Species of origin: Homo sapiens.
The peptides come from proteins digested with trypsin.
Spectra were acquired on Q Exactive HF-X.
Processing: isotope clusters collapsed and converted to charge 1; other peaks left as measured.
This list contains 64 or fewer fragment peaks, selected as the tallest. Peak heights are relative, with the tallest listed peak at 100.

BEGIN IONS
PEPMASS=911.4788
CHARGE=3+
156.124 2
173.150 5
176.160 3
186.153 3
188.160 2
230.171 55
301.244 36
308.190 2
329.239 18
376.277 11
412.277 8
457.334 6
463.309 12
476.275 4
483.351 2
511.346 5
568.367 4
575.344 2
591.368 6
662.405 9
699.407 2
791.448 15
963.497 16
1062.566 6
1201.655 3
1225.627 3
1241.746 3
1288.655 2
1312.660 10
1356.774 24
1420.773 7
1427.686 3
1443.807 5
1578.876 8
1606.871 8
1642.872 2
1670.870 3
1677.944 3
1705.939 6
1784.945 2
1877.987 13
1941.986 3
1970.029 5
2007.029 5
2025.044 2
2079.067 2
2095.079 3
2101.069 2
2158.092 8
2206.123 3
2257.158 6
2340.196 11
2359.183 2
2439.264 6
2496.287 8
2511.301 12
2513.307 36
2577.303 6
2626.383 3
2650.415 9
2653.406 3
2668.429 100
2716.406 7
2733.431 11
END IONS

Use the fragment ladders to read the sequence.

Precursor m/z 911.4788, charge 3+, neutral mass 2731.415 Da.

The y ladder begins at 19.018 (water plus a proton) and is read from the C-terminus:
y1 376.277: +357.259 = K(+229.16)
y2 463.309: +87.032 = S
y3 591.368: +128.059 = Q
y4 662.405: +71.037 = A
y5 791.448: +129.043 = E
y7 963.497: +172.049 = possibly D + G (order not shown)
y8 1062.566: +99.069 = V
y9 1225.627: +163.061 = Y
y10 1312.660: +87.033 = S
y11 1427.686: +115.026 = D
y12 1784.945: +357.259 = K(+229.16)
y14 1970.029: +185.084 = possibly A + N, or G + Q (order not shown)
y15 2101.069: +131.040 = M
y16 2158.092: +57.023 = G
y17 2257.158: +99.066 = V
MH+ exceeds the last y ion by 475.26, corresponding to possibly M(+15.99) + V, after taking off the terminal +229.16 (order not shown)

Reading the b ions from the N-terminus, with a proton (1.007) as the start:
b1 329.239: +328.232 = V with the terminal +229.16
b2 476.275: +147.036 = M(+15.99)
b3 575.344: +99.069 = V
b? 1420.773: +845.429 = unidentified residues
b? 1670.870: +250.097 = possibly S + Y (order not shown)
b? 1941.986: +271.116 = possibly D + R (order not shown)

Putting the steps together: [TMT6plex]-VM[Oxidation]VGM[185.084]K[TMT6plex]DSYV[172.049]EAQSK[TMT6plex]. This is not a full sequence.

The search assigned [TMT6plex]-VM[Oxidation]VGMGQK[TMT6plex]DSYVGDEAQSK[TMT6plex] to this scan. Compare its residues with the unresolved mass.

GQ weighs 185.080, for the gap of 185.084.
GD weighs 172.048, for the gap of 172.049.
Its calculated mass is 2731.413 Da, and the precursor gives 2731.415.

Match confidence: 0.99
Annotated peaks:
intact tag	230.17
a1	301.24
b1	329.24
y1	376.28
b2-CH4SO	412.28
y2	463.31
b2	476.28
b3-CH4SO	511.35
b4-CH4SO	568.37
b3	575.34
y3	591.37
y4	662.41
b5-CH4SO	699.41
y5	791.45
y7	963.50
y8	1062.57
y9	1225.63
b8-CH4SO	1241.75
y10	1312.66
b9-CH4SO	1356.77
b9	1420.77
y11	1427.69
b10-CH4SO	1443.81
b11-CH4SO	1606.87
a11	1642.87
b11	1670.87
b12-CH4SO	1705.94
y12	1784.95
b14-CH4SO	1877.99
b14	1941.99
y14	1970.03
b15-CH4SO	2007.03
y15	2101.07
y16	2158.09
b17-CH4SO	2206.12
y17	2257.16
y18-CH4SO	2340.20